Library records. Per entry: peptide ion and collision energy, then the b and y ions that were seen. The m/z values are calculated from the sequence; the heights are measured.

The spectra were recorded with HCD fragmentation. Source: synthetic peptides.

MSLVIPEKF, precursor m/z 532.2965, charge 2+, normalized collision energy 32
520.277/999 y4+
633.361/340 y5+
294.181/250 y2+
332.164/210 b3+
219.080/180 b2+
932.545/180 y8+
732.429/160 y6+
431.232/100 b4+
845.513/100 y7+
423.224/50 y3+
166.086/10 y1+
317.184/10 y5++

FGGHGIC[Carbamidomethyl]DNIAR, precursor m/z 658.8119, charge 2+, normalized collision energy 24
918.446/999 y8+
528.256/879 y9++
556.767/589 y10++
748.341/579 y6+
399.178/529 b4+
585.278/509 y11++
473.283/390 y4+
861.425/340 y7+
569.283/280 b6+
175.119/260 y1+
844.341/230 b8+
456.199/220 b5+
1142.505/110 b11+
246.156/100 y2+
588.310/100 y5+
1071.468/70 b10+
729.314/40 b7+

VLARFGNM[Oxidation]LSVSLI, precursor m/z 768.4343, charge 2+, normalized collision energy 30
453.237/999 b8++
553.295/699 b10++
1018.550/509 b9+
245.186/500 y2+
1204.651/480 b11+
1291.683/430 b12+
509.779/390 b9++
905.466/390 b8+
1105.582/390 b10+
646.345/360 b12++
213.160/290 b2+
440.298/200 b4+
332.218/170 y3+
758.431/130 b7+
132.102/110 y1+
602.829/90 b11++
644.388/90 b6+
587.366/70 b5+
1404.767/70 b13+
1323.709/50 y12+
284.197/40 b3+
379.719/40 b7++
431.286/30 y4+
1252.672/30 y11+

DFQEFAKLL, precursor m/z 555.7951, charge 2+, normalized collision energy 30
263.103/999 b2+
373.281/937 y3+
720.429/912 y6+
132.102/824 y1+
591.386/799 y5+
245.186/699 y2+
738.309/624 b6+
444.318/599 y4+
520.204/575 b4+
391.161/537 b3+
979.488/512 b8+
848.488/450 y7+
667.272/375 b5+
424.747/225 y7++
296.197/162 y5++
866.404/62 b7+

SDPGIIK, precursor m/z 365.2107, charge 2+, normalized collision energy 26
527.355/999 y5+
264.181/779 y5++
203.066/350 b2+
430.302/190 y4+
260.197/160 y2+
147.113/80 y1+
373.281/40 y3+
642.382/20 y6+

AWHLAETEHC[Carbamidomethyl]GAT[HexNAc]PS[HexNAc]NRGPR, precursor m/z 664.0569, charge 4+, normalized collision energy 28
395.183/999 b3+
753.682/939 y17+++
715.987/909 y16+++
799.368/879 y18+++
789.862/599 y11++
709.847/430 y10++
508.267/310 b4+
858.392/310 y12++
258.124/300 b2+
572.597/250 y12+++
1073.477/200 y16++
649.294/190 y14+++
538.251/170 b9++
1037.958/100 y15++
692.308/90 y15+++
708.346/90 b6+
973.437/90 y14++
938.437/80 b8+
579.304/70 b5+
645.818/50 y8++

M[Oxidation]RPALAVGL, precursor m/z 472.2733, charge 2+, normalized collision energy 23
656.355/999 b6+
755.423/919 b7+
189.123/719 y2+
812.445/290 b8+
328.681/220 b6++
132.102/200 y1+
406.726/200 b8++
585.318/190 b5+
288.192/180 y3+
378.215/170 b7++
304.144/30 b2+
359.229/30 y4+
293.163/20 b5++
640.403/20 y7+
472.234/10 b4+

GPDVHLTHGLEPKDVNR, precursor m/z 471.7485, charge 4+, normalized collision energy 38
503.257/999 y4+
728.405/739 y6+
388.230/669 y3+
364.706/460 y6++
631.352/440 y5+
270.108/300 b3+
1027.553/250 y9+
175.119/240 y1+
155.081/200 b2+
429.217/180 b8++
582.810/180 y10++
316.180/150 y5++
857.448/150 y7+
289.162/140 y2+
633.333/130 y11++
457.728/110 b9++
514.270/100 b10++
689.875/90 y12++
505.939/70 y13+++
970.532/70 y8+
758.405/40 y13++
914.448/30 b9+
485.769/20 y8++
720.367/20 b7+
1164.612/20 y10+
369.177/10 b4+
388.876/10 y10+++